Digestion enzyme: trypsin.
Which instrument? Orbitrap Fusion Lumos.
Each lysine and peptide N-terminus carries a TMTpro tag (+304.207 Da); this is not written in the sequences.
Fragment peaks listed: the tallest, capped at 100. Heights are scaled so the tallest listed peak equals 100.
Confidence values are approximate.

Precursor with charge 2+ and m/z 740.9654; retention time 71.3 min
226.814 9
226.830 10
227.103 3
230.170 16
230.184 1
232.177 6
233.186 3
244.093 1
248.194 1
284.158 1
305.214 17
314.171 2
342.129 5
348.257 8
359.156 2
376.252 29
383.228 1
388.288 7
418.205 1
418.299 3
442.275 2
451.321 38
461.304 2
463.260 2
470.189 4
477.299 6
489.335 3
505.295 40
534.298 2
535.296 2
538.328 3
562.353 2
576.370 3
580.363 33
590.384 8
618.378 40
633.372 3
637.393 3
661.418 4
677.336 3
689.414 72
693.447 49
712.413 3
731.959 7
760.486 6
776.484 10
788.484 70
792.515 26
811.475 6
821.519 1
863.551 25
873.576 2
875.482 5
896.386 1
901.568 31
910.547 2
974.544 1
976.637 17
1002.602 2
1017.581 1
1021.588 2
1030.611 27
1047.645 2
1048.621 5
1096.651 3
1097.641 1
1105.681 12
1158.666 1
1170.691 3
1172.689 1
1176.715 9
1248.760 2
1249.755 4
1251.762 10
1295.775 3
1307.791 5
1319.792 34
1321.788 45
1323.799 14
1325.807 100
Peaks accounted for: tag ion 305.214, internal ELA 314.171, a1 348.257, b1 376.252, y1 451.321, a2 477.299, b2 505.295, y2-H2O 562.353, y2 580.363, a3 590.384, b3 618.378, a4 661.418, b4 689.414, y3 693.447, parent-H2O++ 731.959, a5 760.486, b5 788.484, y4 792.515, y5 863.551, a6 873.576, b6 901.568, y6 976.637, b7 1030.611, y7 1105.681
Sequence: AELAVLEK
Reliability: 99%
Mods: only the fixed ones
Precursor error: +0.3 ppm
Residues the ladder does not order: none